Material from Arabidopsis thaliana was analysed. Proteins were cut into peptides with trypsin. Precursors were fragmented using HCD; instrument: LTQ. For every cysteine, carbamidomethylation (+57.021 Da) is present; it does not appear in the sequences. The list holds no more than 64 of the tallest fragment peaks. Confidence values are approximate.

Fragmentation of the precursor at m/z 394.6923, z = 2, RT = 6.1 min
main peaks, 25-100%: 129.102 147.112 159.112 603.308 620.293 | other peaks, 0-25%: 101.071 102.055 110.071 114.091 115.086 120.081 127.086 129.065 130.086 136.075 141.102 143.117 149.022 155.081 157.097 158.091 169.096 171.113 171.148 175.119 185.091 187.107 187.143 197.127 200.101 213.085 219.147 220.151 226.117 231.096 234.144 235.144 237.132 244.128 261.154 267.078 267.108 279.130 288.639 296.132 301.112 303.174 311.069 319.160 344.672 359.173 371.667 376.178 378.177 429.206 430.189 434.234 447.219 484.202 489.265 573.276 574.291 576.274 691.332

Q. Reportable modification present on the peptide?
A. No, none.

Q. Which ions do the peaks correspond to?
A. y1 (147.11) | y2 (234.14) | y6 (620.29) | y7++ (359.17) | b2 (169.10) | b3 (226.12) | y1-H2O (129.10) | y1-NH3 (130.09) | a2 (141.10) | internal PGVDD (484.20)

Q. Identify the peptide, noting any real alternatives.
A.
#1 APGVDDSK - 95%